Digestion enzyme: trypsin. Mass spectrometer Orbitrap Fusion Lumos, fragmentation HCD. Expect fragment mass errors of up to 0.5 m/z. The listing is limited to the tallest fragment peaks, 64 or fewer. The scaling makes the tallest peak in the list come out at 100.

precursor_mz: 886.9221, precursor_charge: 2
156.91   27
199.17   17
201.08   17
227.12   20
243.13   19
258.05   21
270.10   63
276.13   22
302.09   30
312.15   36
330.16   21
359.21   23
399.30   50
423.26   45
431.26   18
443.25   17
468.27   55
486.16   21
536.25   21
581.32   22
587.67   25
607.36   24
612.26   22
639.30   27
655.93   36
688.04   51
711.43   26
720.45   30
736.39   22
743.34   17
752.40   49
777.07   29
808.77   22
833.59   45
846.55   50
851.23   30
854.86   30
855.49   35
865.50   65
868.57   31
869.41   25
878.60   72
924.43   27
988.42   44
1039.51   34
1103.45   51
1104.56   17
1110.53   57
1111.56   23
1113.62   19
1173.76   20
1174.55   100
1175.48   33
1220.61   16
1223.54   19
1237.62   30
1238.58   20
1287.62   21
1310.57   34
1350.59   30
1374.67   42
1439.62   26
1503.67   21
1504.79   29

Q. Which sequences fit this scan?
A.
1. (+43.01)-LIESIADHDEAIM(+15.99)EK (confidence 85%)

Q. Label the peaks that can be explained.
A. {"1174.55": "y10", "270.10": "b2", "468.27": "b4-H2O", "688.04": "y12++", "1103.45": "y9", "399.30": "b3", "752.40": "y13++", "423.26": "y3", "988.42": "y8", "1374.67": "y12", "1175.48": "y10 M+1", "1350.59": "b12", "1237.62": "b11", "587.67": "y10++", "607.36": "y5", "276.13": "y2", "736.39": "y6", "581.32": "b5-H2O", "536.25": "y4", "1503.67": "y13", "1287.62": "y11", "486.16": "b4", "1238.58": "b11 M+1", "743.34": "y13-H2O++", "1104.56": "y9 M+1"}

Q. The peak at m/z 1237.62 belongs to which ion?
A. Assignment for m/z 1237.62: b11, i.e. the first 11 residues (LIESIADHDEA), charge 1+.

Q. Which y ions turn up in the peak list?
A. y2, y3, y4, y5, y6, y8, y9, y10, y11, y12 and y13.

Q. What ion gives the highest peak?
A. The peak at m/z 1174.55 is assigned to y10, which represents the last 10 residues (ADHDEAIMEK), charge 1+.

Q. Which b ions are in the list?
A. b2, b3, b4, b11 and b12.